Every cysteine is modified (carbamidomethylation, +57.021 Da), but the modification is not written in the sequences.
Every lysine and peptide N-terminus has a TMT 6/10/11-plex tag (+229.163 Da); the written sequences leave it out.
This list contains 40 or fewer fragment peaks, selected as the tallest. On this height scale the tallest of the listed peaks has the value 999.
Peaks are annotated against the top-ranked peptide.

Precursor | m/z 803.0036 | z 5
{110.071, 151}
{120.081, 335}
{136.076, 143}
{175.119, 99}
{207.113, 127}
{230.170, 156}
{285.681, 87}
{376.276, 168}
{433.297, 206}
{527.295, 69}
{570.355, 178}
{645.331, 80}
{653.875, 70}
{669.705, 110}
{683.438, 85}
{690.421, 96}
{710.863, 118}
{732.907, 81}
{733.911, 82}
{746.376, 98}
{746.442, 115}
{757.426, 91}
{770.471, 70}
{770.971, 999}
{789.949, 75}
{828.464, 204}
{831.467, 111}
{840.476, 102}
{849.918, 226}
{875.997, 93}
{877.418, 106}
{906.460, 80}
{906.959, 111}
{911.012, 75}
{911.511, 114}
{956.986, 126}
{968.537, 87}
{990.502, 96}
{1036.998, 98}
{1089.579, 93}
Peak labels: {"y1": 376.276, "y2": 433.297, "y3": 570.355, "y3^2+": 285.681, "y4": 683.438, "b4": 757.426, "b5": 828.464, "int YLLH": 527.295, "imm H": 110.071, "imm F": 120.081, "imm Y": 136.076, "cleaved tag": 230.170}
First choice: MWPLAFGSGVGLGMAYSNCQHDFQAPYLLHGK (low, 60%)

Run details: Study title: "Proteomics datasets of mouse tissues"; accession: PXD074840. Sampled organism(s): Mus musculus. Sample details: strain: C57BL/6N; sex: male and female mixed in TMT set. Digestion enzyme: trypsin. Acquisition: HCD on Orbitrap Exploris 240.